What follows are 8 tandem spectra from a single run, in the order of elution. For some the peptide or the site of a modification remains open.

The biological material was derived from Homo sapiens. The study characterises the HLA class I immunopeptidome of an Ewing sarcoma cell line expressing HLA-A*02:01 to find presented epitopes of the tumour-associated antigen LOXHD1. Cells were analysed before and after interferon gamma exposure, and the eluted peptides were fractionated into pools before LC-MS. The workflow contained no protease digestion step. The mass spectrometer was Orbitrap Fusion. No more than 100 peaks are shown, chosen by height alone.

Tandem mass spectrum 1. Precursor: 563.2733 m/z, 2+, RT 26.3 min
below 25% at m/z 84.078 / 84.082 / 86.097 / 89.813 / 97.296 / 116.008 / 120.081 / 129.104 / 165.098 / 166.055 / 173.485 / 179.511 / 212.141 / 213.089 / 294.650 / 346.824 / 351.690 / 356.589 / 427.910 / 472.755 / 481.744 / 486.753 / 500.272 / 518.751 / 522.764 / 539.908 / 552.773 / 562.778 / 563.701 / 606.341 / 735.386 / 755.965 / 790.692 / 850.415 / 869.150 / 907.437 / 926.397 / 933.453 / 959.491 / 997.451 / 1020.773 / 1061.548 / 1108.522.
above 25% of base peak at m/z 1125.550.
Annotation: 84.082 Imm-K-NH3 | 120.081 Imm-F | 212.141 b2-CH4SO | 518.751 b8++ | 606.341 y5 | 735.386 y6 | 850.415 y7 | 933.453 y8-CH4SO | 997.451 y8 | 1125.550 parent
Proposed sequence: KM[Oxidation]DENRFVA (90%)
Bond coverage: 5 of 8 | Order not fixed by the main ion series: N5-V8

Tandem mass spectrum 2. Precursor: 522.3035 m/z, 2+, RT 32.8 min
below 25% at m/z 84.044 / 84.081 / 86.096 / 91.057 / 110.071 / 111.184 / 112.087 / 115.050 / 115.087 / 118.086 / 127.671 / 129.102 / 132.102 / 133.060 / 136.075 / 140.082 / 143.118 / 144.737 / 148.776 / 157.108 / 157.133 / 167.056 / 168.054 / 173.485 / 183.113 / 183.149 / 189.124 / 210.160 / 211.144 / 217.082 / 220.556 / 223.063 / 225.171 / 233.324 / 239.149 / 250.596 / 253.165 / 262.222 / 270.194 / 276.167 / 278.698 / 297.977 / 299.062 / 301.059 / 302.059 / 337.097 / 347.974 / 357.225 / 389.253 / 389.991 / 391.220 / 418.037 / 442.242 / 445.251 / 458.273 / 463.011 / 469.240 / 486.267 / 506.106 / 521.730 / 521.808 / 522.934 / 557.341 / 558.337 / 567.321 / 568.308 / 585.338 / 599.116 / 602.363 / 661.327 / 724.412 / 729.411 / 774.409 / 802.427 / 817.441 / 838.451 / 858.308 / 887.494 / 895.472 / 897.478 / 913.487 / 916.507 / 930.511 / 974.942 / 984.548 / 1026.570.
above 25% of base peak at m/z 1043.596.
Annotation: none made
Proposed sequence: no peptide assigned

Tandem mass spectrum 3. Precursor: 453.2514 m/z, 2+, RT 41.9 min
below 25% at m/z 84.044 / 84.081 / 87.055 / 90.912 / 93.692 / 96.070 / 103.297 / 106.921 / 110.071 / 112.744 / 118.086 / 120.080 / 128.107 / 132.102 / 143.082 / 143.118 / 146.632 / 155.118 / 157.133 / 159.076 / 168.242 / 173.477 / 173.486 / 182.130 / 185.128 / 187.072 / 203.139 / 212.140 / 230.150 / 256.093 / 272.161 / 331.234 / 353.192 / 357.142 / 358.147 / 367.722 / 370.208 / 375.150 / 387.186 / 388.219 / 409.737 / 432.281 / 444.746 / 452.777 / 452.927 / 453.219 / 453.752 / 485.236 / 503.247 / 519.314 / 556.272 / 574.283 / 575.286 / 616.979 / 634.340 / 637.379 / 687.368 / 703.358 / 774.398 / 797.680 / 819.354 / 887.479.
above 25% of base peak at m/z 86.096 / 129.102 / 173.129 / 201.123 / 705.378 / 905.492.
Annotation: 84.081 Imm-K-NH3 | 86.096 Imm-L/I | 132.102 y1 | 159.076 int(AD-CO) | 173.129 a2 | 185.128 y2-H2O | 187.072 int(AD) | 201.123 b2 | 203.139 y2 | 212.140 int(TK-H2O) | 230.150 int(TK) | 272.161 b3 | 331.234 y3 | 353.192 y7++ | 375.150 int(ADST) | 387.186 b4 | 388.219 int(STKA) | 409.737 y8++ | 432.281 y4 | 519.314 y5 | 634.340 y6 | 687.368 y7-H2O | 703.358 b7 | 705.378 y7 | 774.398 b8 | 905.492 parent
Proposed sequence: SLADSTKAL (99%)
Bond coverage: 8 of 8 | Species: Homo sapiens | Order not fixed by the main ion series: none

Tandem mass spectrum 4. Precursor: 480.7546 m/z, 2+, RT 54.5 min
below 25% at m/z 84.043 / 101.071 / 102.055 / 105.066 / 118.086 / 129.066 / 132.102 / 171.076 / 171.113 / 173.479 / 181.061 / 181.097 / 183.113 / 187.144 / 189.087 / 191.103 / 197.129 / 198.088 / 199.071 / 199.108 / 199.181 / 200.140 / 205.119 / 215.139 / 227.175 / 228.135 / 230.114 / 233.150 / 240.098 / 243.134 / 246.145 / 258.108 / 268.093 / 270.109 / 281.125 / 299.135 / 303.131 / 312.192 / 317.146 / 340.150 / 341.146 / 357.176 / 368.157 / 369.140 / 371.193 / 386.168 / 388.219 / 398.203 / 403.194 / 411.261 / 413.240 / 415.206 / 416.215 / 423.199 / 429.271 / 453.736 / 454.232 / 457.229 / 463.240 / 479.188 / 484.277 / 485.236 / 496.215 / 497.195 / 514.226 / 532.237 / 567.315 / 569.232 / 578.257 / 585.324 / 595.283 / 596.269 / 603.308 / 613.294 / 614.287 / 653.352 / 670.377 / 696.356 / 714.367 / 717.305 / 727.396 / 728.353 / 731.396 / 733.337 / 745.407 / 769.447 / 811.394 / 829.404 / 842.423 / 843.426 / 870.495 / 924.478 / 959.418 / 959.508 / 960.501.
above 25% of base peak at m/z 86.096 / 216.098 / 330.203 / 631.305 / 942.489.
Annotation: 84.043 Imm-Q-NH3 | 86.096 Imm-L/I | 101.071 Imm-Q | 132.102 y1 | 171.076 int(ST-H2O) | 171.113 int(PT-CO) | 181.097 int(PT-H2O) | 189.087 int(ST) | 197.129 int(VP) | 198.088 b2-H2O | 199.071 b2-NH3 | 199.108 int(PT) | 200.140 int(QV-CO) | 215.139 y2-H2O | 216.098 b2 | 228.135 int(QV) | 230.114 int(TQ) | 233.150 y2 | 299.135 int(QST-H2O) | 303.131 b3 | 312.192 y3-H2O | 317.146 int(QST) | 330.203 y3 | 386.168 b4-H2O | 411.261 y4-H2O | 416.215 int(STQV) | 429.271 y4 | 514.226 b5-H2O | 532.237 b5 | 603.308 a6 | 613.294 b6-H2O | 631.305 b6 | 727.396 y7-H2O | 728.353 b7 | 745.407 y7 | 811.394 b8-H2O | 829.404 b8 | 960.501 parent
Proposed sequence: SQSTQVPTI (99%)
Bond coverage: 6 of 8 | Species: Homo sapiens | Order not fixed by the main ion series: S1-Q2, T4-Q5

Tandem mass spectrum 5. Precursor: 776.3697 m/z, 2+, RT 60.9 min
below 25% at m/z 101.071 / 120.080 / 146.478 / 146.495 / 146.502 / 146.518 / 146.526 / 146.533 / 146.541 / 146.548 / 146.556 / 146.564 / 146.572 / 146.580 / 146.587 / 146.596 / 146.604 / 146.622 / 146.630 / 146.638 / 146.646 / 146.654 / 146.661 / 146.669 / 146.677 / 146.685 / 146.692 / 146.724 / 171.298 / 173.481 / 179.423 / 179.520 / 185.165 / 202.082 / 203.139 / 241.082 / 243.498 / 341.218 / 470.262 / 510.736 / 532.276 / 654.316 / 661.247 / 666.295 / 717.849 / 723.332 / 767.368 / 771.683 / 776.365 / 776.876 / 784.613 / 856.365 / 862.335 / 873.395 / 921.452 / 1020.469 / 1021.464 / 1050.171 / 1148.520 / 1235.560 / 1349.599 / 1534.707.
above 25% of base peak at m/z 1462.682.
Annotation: 101.071 Imm-Q | 120.080 Imm-F | 185.165 a2 | 202.082 int(NS) | 203.139 y2 | 341.218 b3 | 470.262 b4 | 532.276 y5 | 654.316 b6-NH3 | 767.368 parent-H2O++ | 776.365 parent++ | 856.365 b8-NH3 | 873.395 b8 | 1020.469 b9 | 1021.464 b9 M+1 | 1148.520 b10 | 1235.560 b11 | 1349.599 b12 | 1462.682 b13
Proposed sequence: VLQENSSDFQSNIA (99%)
Bond coverage: 8 of 13 | Species: Homo sapiens | Order not fixed by the main ion series: V1-Q3, N5-D8

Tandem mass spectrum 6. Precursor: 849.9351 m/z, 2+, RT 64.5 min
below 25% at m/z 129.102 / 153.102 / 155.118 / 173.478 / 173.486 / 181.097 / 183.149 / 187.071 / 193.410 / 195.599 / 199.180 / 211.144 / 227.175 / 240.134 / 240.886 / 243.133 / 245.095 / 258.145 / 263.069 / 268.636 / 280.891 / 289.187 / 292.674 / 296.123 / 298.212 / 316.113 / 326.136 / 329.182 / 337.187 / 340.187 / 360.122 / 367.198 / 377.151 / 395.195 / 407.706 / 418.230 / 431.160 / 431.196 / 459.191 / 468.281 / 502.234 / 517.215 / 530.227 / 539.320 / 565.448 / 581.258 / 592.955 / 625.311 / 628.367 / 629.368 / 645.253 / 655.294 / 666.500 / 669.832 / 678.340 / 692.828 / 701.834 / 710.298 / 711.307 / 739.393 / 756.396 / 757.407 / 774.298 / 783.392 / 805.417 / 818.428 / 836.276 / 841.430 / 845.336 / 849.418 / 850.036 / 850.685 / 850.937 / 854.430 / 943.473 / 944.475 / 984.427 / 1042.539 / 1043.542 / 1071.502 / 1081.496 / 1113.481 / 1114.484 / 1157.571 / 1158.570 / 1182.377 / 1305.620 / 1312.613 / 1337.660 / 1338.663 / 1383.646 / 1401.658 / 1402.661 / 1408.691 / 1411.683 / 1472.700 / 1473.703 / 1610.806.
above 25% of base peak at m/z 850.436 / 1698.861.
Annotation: 199.180 a2 | 227.175 b2 | 289.187 y3 | 298.212 b3 | 316.113 int(GEE) | 329.182 int(EKA) | 340.187 int(EPL) | 360.122 int(PM[Oxidation]D) | 418.230 y4 | 431.160 int(APM[Oxidation]D) | 459.191 int(PM[Oxidation]DV) | 468.281 int(PLEK) | 539.320 int(PLEKA) | 628.367 y6 | 629.368 y6 M+1 | 645.253 int(PM[Oxidation]DVGE) | 739.393 y7-H2O | 756.396 b7 | 757.407 y7 | 805.417 b15++ | 841.430 parent-NH3++ | 943.473 y9 | 944.475 y9 M+1 | 1042.539 y10 | 1043.542 y10 M+1 | 1071.502 b10 | 1157.571 y11 | 1158.570 y11 M+1 | 1337.660 y13-CH4SO | 1338.663 y13-CH4SO M+1 | 1383.646 y13-H2O | 1401.658 y13 | 1402.661 y13 M+1 | 1408.691 y14-CH4SO | 1472.700 y14 | 1473.703 y14 M+1 | 1698.861 parent
Proposed sequence: LLAPM[Oxidation]DVGEEPLEKAA (90%)
Bond coverage: 10 of 15 | Species: Homo sapiens | Order not fixed by the main ion series: P4-M5, G8-E9, P11-L12, K14-A15

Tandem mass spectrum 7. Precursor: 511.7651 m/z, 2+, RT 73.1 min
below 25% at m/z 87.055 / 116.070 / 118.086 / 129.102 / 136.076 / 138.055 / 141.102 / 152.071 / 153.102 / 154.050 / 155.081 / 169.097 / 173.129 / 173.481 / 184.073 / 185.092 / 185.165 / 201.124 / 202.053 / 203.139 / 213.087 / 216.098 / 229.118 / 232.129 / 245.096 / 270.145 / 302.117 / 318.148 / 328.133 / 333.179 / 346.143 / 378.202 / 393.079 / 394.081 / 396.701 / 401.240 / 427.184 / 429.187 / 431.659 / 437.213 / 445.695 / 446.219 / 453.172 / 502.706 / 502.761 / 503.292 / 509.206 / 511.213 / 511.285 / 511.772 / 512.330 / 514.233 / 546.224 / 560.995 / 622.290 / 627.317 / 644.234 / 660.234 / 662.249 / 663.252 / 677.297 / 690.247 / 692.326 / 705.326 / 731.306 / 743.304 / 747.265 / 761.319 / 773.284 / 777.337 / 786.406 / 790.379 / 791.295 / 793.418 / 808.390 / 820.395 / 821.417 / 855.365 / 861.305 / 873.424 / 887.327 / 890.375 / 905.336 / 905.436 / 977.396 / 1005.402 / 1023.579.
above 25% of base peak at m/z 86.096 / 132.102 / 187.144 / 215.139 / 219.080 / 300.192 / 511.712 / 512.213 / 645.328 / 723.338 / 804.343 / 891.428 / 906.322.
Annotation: 86.096 Imm-L/I | 132.102 y1 | 136.076 Imm-Y | 187.144 a2 | 203.139 y2 | 215.139 b2 | 270.145 int(TPA) | 300.192 y3 | 328.133 int(PM[Oxidation]T-H2O) | 346.143 int(PM[Oxidation]T) | 378.202 b3 | 401.240 y4 | 502.761 parent-H2O++ | 509.206 int(YPM[Oxidation]T) | 514.233 int(PM[Oxidation]TPA) | 622.290 b5 | 627.317 y6-H2O | 645.328 y6 | 705.326 b6-H2O | 723.338 b6 | 790.379 y7-H2O | 808.390 y7 | 820.395 b7 | 873.424 b8-H2O | 891.428 b8
Proposed sequence: TLYPM[Oxidation]TPAI (99%)
Bond coverage: 6 of 8 | Species: Homo sapiens | Order not fixed by the main ion series: T1-L2, P4-M5

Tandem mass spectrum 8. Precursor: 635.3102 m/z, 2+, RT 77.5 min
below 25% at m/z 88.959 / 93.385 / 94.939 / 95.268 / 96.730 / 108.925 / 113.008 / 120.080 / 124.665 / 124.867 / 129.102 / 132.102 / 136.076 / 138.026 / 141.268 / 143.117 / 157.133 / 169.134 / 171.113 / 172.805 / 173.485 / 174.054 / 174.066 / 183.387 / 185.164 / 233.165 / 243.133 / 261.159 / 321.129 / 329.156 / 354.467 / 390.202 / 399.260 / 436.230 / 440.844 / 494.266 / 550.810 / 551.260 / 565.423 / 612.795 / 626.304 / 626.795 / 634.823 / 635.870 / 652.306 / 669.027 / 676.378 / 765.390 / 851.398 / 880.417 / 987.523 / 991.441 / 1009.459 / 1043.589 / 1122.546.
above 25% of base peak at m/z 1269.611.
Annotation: 120.080 Imm-F | 233.165 a2 | 261.159 b2 | 390.202 b3 | 436.230 y3 | 551.260 y4 | 626.304 parent-H2O++ | 626.795 parent-NH3++ | 652.306 y5 | 765.390 y6 | 880.417 y7 | 991.441 y8-H2O | 1009.459 y8 | 1122.546 y9 | 1269.611 parent
Proposed sequence: FLEDLTDRNF (99%)
Bond coverage: 7 of 9 | Species: Homo sapiens | Order not fixed by the main ion series: R8-F10